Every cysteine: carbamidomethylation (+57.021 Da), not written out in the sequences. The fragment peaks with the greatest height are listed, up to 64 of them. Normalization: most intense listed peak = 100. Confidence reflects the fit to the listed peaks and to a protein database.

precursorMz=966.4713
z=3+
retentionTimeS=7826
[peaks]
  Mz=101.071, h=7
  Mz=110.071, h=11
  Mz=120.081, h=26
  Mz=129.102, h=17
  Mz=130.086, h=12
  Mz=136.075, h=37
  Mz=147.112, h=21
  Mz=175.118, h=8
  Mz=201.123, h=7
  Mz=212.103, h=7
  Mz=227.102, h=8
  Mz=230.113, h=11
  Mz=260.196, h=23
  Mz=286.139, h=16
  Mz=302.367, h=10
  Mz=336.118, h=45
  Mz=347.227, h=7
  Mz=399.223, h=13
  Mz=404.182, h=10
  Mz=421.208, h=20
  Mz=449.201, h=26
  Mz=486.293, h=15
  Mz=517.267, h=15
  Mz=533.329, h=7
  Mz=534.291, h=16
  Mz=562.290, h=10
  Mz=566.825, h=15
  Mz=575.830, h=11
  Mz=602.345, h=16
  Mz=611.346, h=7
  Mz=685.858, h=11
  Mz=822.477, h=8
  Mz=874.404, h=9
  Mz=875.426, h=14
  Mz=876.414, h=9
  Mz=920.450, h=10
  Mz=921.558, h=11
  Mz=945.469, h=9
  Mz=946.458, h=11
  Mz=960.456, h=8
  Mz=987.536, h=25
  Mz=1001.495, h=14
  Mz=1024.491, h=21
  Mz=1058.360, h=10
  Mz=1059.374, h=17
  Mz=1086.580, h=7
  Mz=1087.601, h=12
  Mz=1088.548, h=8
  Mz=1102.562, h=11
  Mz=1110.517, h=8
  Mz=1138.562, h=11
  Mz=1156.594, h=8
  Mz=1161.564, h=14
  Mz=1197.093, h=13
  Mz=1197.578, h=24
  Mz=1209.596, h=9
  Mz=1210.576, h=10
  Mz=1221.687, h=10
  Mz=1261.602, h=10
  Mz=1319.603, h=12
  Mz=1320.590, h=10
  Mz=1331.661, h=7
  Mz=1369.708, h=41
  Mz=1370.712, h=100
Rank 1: AGTFQAFEQFGQQLLAHGHYASPEIK with a sodium ion in place of a proton (+21.982 Da) (unlocalised)
Estimated probability: 0.40
Measured neutral mass: 2896.392 Da
Peak identities:
| m/z | ion |
|---|---|
| 101.07 | a2 |
| 110.07 | Imm-H |
| 120.08 | Imm-F |
| 129.10 | y1-H2O |
| 130.09 | y1-NH3 |
| 136.08 | Imm-Y |
| 147.11 | y1 |
| 212.10 | b3-H2O |
| 230.11 | b3 |
| 260.20 | y2 |
| 486.29 | y4 |
| 960.46 | parent-H2O+++ |
| 1001.50 | y9 |
| 1138.56 | y10 |
| 1161.56 | y20++ |
| 1197.09 | y21++ |
| 1197.58 | y21++ iso1 |
| 1209.60 | y11 |
| 1319.60 | b24++ |

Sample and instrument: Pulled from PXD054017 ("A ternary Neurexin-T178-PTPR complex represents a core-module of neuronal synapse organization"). Species in the dataset: Mus musculus and Rattus norvegicus. The protein sample was treated with trypsin for digestion. Note that fragmentation was by HCD.